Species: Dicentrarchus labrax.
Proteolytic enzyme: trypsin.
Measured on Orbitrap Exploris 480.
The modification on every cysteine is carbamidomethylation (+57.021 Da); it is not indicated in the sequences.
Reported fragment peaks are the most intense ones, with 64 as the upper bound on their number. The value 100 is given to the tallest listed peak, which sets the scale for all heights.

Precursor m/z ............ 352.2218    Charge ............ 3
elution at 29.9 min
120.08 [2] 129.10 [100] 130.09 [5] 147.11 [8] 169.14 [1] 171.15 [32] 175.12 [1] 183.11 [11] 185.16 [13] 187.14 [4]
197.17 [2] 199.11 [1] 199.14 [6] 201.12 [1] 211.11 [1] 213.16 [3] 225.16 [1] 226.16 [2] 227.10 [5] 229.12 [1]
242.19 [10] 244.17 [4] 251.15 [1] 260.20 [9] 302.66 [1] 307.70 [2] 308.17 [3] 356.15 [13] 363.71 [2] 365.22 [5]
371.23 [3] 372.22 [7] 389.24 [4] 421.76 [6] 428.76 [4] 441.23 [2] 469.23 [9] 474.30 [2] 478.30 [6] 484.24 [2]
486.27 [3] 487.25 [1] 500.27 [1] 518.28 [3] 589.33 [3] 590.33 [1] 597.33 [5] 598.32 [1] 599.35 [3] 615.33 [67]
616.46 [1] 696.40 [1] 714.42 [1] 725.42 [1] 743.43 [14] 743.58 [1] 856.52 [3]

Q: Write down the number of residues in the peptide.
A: 9 residues.

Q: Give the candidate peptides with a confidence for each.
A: VVLKPEELK
Match confidence: high, 99%
Runners-up: none

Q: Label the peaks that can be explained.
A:
y1-18: 129.10
y1-17: 130.09
y1: 147.11
a2: 171.15
int VL-28: 185.16
int PE-28: 199.11
b2: 199.14
int VL: 213.16
int KP: 226.16
int PE: 227.10
y2-18: 242.19
y2: 260.20
y5^2: 308.17
int PEE: 356.15
y6-17^2: 363.71
y3-18: 371.23
y6^2: 372.22
y3: 389.24
y7^2: 428.76
int PEEL: 469.23
y8^2: 478.30
int KPEE: 484.24
y4-18: 500.27
y4: 518.28
y5-18: 597.33
y5: 615.33
y6-18: 725.42
y6: 743.43
y7: 856.52

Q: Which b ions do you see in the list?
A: b2.